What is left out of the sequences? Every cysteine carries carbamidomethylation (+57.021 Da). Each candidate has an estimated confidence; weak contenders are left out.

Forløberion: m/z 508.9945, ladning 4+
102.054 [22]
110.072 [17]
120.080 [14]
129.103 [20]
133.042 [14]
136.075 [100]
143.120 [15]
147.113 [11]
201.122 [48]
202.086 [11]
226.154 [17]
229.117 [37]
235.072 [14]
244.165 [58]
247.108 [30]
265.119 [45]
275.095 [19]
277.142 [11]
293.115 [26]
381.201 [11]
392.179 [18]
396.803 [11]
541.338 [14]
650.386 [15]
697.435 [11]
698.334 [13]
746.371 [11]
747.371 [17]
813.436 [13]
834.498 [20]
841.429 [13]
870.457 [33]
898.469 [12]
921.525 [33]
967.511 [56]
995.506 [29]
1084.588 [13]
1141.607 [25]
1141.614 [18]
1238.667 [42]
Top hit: VEYECNPGYSHRPSLPK (high)
Modified residues: only the fixed ones
Theoretical neutral mass: 2031.9473 Da
Backbone bonds with an ion: 11 of 16
Observed mass: 2031.949 Da
Labelled peaks: 102.05 [imm(E)]; 110.07 [imm(H)]; 129.10 [y1-18]; 133.04 [imm(C(cam))]; 136.08 [imm(Y)]; 147.11 [y1]; 201.12 [a2]; 226.15 [y2-18]; 229.12 [b2]; 244.17 [y2]; 265.12 [int EY-28]; 293.12 [int EY]; 381.20 [int SHR]; 392.18 [b3]; 541.34 [y5]; 697.44 [y6]; 698.33 [int PGYSHR]; 834.50 [y7]; 921.53 [y8]; 1084.59 [y9]; 1141.61 [y10]; 1238.67 [y11]

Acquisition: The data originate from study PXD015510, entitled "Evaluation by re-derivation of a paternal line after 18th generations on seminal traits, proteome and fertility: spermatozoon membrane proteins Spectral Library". The sample was sourced from Oryctolagus cuniculus cuniculus. Recorded for this sample: strain: paternal line R; material: spermatozoa. For digestion, trypsin was used. Source instrument: TripleTOF 5600.